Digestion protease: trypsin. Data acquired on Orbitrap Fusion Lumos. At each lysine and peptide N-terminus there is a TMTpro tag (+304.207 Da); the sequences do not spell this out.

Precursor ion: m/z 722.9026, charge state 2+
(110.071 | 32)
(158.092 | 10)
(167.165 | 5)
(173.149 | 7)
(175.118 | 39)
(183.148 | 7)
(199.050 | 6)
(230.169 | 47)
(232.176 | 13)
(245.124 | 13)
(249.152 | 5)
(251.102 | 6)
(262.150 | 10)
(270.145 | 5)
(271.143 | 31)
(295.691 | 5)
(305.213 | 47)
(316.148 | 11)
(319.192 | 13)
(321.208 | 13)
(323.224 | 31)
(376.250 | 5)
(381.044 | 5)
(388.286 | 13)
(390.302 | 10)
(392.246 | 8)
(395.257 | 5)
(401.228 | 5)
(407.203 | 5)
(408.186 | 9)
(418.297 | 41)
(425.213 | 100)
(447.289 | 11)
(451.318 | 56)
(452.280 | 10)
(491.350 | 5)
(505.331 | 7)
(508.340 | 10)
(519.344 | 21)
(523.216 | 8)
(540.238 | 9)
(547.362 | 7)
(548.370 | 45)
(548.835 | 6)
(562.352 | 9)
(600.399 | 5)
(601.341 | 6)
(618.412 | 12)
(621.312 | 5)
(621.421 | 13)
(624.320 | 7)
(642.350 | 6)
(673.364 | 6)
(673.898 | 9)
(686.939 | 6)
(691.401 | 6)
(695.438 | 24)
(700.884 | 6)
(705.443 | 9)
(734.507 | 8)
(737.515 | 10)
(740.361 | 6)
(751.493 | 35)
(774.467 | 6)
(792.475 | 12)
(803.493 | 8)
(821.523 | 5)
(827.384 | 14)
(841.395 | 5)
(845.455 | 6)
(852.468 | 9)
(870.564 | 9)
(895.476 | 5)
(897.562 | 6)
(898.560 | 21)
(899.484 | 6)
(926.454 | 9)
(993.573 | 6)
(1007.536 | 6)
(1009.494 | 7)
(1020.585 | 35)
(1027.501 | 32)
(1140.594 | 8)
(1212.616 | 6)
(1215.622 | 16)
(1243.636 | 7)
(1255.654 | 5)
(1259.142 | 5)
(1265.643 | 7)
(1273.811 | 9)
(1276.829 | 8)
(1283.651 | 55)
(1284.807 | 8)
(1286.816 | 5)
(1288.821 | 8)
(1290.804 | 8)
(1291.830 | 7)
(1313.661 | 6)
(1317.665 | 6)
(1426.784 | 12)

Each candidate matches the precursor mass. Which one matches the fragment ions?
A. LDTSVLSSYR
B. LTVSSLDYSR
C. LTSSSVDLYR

Choice B, LTVSSLDYSR.

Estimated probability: 0.99
Interpreted peaks: 158.092 y1-NH3, 175.118 y1, 245.124 y2-NH3, 262.150 y2, 305.213 intact tag, 316.148 int SLD, 390.302 a1, 407.203 y3-H2O, 408.186 y3-NH3, 418.297 b1, 425.213 y3, 491.350 a2, 519.344 b2, 523.216 y4-NH3, 540.238 y4, 600.399 b3-H2O, 618.412 b3, 705.443 b4, 740.361 y6, 774.467 b5-H2O, 792.475 b5, 827.384 y7, 926.454 y8, 1009.494 y9-H2O, 1020.585 b7, 1027.501 y9